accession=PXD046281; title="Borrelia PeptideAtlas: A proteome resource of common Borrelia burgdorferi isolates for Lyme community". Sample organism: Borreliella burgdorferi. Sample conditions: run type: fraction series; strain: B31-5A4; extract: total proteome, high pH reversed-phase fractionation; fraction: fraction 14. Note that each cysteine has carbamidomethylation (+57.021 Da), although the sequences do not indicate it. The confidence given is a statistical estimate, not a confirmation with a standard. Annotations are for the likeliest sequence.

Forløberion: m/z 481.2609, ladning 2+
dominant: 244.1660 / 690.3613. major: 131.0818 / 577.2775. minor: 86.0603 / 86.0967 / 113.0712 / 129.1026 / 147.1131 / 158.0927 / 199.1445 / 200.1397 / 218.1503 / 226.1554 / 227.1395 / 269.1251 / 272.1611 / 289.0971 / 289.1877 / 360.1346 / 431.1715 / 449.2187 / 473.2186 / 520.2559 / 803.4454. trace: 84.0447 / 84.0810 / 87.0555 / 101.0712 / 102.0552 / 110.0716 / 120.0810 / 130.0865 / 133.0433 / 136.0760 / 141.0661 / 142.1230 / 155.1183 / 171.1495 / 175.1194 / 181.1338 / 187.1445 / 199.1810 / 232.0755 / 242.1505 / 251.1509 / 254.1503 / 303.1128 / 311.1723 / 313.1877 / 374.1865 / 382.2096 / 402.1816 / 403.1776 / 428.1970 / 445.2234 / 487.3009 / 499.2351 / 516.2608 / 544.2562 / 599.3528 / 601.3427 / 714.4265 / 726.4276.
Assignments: no assignments
First choice: none found